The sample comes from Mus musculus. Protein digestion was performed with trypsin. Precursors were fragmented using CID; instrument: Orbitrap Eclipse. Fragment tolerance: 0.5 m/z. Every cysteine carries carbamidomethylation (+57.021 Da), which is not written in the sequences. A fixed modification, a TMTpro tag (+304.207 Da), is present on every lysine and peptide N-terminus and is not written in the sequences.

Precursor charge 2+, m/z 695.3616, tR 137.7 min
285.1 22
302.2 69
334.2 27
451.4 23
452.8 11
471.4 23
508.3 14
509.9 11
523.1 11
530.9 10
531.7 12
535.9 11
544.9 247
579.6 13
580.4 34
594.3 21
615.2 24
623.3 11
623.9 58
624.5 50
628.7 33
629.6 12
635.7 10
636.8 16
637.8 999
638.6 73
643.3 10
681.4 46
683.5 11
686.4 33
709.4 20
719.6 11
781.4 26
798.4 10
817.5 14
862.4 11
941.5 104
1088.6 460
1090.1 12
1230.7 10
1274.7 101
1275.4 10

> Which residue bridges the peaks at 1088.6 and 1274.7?
The distance between the peaks is 186.1, which fits the residue mass of tryptophan (W), 186.1.

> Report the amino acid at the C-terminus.
P, that is, proline.

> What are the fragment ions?
302.2 = y2 +WP, 580.4 = b2 +FQ, 681.4 = b3 +T, 941.5 = b5 +PY, 1088.6 = b6 +F, 1274.7 = b7 +W, 285.1 = y2-17, 594.3 = y4-18, 686.4 = prec-18^2+

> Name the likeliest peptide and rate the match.
FQTPYFWP (0.99)